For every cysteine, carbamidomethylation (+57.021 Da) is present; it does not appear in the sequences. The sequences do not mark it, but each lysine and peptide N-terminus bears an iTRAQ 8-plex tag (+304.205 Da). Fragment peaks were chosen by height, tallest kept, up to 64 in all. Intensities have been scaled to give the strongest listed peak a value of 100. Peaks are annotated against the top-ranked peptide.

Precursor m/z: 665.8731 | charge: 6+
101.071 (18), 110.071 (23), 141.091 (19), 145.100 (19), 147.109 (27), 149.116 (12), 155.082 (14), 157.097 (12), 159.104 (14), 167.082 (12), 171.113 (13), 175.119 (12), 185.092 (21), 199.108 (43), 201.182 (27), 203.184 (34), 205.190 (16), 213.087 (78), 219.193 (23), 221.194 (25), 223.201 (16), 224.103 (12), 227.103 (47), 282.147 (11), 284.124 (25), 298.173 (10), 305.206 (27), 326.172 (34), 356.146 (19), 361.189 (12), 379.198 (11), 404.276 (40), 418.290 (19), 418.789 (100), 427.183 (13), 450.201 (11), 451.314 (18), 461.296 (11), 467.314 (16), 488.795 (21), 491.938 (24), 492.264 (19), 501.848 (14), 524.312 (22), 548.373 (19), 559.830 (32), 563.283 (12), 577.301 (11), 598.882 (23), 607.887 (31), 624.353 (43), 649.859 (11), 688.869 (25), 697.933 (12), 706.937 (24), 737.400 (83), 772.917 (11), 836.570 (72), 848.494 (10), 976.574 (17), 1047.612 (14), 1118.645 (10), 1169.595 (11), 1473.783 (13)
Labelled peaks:
y1 +K	451.314
y2 +P	548.373
y6	976.574
y6(2+)	488.795
y7 +A	1047.612
y7(2+)	524.312
y8 +A	1118.645
y8(2+)	559.830
y9(2+) +E	624.353
y10(2+) +E	688.869
y11 +P	1473.783
y11(2+)	737.400
y11(3+)	491.938
y12(2+) +A	772.917
b1 +V	404.276
b2 +K	836.570
b2(2+)	418.789
b3(2+) +P	467.314
b6(2+) +PPS	607.887
b8(2+) +PT	706.937
b11(2+) +PEG	848.494
b6-H2O(2+)	598.882
b8-H2O(2+)	697.933
int GP	155.082
int PS-CO	157.097
int PS-H2O	167.082
int PT-CO	171.113
int PS	185.092
int PT	199.108
int PD	213.087
int PE	227.103
int PEG	284.124
int PSL	298.173
int PDL	326.172
int PEE	356.146
int PPPS	379.198
int APEE	427.183
imm. Q	101.071
Best match: VKPPPSPTPEGPSLQPDLAPEEAAGSQRPK
How sure: 99%
Mods: only the fixed ones
Mass error: -1.0 ppm
Intensity explained: 70%
Bond coverage: 15 of 29
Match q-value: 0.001
Observed mass: 3989.195 Da

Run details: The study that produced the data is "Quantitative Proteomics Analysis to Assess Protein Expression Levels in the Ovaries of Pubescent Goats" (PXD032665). Material from Capra hircus was analysed. Conditions of this sample: strain: Anhui white goat; material: ovary; itraq mix: prepubertal and pubertal ovaries. Enzyme used for proteolysis: trypsin. MS instrument: Q Exactive HF.